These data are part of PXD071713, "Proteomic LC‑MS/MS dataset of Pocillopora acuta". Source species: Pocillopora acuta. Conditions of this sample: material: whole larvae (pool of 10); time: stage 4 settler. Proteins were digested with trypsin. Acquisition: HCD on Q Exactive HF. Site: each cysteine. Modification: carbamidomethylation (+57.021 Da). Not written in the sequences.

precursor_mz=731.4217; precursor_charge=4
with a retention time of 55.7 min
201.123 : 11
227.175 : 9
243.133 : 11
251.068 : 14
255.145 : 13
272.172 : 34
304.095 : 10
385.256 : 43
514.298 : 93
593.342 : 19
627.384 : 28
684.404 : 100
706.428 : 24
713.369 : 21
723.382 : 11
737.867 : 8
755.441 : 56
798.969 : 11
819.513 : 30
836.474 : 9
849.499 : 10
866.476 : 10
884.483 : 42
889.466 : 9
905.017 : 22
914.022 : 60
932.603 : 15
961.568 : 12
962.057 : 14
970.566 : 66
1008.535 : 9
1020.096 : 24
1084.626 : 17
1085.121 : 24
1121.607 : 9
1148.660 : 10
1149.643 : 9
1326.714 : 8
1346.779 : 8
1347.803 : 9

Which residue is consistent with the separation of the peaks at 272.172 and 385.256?
The gap comes to 113.084. The residue that fits is leucine or isoleucine (L/I), residue mass 113.084.

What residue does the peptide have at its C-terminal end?
R, that is, arginine.

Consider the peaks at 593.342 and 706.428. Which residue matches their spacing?
Observed difference: 113.086. Matching residue: leucine or isoleucine (L/I). Residue mass: 113.084.

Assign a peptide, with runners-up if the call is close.
LLTHQLLLTALELHTELVEAGLEIPR, 99%

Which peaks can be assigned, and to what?
272.172	y2
385.256	y3
514.298	y4
627.384	y5
684.404	y6
755.441	y7
884.483	y8
1326.714	y12
227.175	b2
593.342	b5
706.428	b6
819.513	b7
932.603	b8
798.969	b14(2+)
849.499	b15(2+)
914.022	b16(2+)
970.566	b17(2+)
1020.096	b18(2+)
1084.626	b19(2+)
1148.660	b21(2+)
255.145	y2-NH3
866.476	y8-H2O
723.382	y13-H2O(2+)
905.017	b16-H2O(2+)
961.568	b17-H2O(2+)
962.057	b17-NH3(2+)
243.133	internal LE
1085.121	b19(2+)+i

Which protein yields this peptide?
Uncharacterized protein (pdam_00015284, A0A3M6TNY5, Pocillopora damicornis), residues 53 to 78; it is shared, with other genes numbering 1.

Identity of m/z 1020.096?
The m/z 1020.096 peak is b18(2+), meaning the first 18 residues (LLTHQLLLTALELHTELV), charge 2+.

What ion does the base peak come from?
Identity of m/z 684.404: y6 - the last 6 residues (GLEIPR), charge 1+.

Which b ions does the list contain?
b2, b5, b6, b7, b8, b14, b15, b16, b17, b18, b19 and b21.